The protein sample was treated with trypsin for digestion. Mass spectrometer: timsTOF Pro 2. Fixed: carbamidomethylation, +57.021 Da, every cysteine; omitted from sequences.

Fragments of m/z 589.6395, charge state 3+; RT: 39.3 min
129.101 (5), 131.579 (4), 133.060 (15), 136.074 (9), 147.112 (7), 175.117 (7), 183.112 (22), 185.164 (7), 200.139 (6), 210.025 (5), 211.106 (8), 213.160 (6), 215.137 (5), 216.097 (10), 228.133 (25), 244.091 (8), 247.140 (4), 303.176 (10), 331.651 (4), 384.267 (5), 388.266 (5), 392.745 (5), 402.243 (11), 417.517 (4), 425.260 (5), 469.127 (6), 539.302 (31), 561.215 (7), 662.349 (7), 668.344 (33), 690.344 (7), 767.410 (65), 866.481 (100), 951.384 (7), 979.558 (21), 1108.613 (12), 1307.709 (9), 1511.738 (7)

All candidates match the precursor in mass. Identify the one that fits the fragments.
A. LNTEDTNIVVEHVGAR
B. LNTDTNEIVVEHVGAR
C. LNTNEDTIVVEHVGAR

B, which is LNTDTNEIVVEHVGAR. How many b and y ions match? 9 for A, 11 for B and 9 for C.

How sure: 99%
Peak assignments:
175.117: y1
303.176: y3
402.243: y4
539.302: y5
668.344: y6
767.410: y7
866.481: y8
979.558: y9
1108.613: y10
662.349: y12 2+
228.133: b2
211.106: b2-NH3
200.139: a2
185.164: internal IV-CO
213.160: internal IV
216.097: internal NT
244.091: internal NE